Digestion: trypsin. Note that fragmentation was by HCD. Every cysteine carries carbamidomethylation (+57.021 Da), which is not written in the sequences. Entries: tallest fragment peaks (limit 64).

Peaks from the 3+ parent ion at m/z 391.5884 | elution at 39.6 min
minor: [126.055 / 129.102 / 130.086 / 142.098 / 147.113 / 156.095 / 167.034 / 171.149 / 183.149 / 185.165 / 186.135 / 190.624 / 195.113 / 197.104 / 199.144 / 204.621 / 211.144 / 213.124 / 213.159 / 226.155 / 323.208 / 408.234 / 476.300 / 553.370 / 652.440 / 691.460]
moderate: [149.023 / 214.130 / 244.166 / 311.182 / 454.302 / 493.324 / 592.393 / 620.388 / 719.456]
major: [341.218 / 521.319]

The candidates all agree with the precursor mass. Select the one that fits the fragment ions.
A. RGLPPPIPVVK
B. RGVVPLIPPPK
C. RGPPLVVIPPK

(C)
Matched ions (b and y): 4 for A, 4 for B and 14 for C.

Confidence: high, 99%
Assignments: y1-H2O (129.10), y1-NH3 (130.09), y1 (147.11), b3²⁺ (156.10), int(VV-CO) (171.15), int(PL-CO) (183.15), int(LV-CO) (185.17), a2 (186.14), int(PP) (195.11), b2-NH3 (197.10), int(VV) (199.14), b4²⁺ (204.62), int(PL) (211.14), int(LV) (213.16), b2 (214.13), y2-H2O (226.16), y2 (244.17), b3 (311.18), y3-H2O (323.21), y3 (341.22), b4 (408.23), y4 (454.30), a5 (493.32), b5 (521.32), y5 (553.37), a6 (592.39), b6 (620.39), y6 (652.44), a7 (691.46), b7 (719.46)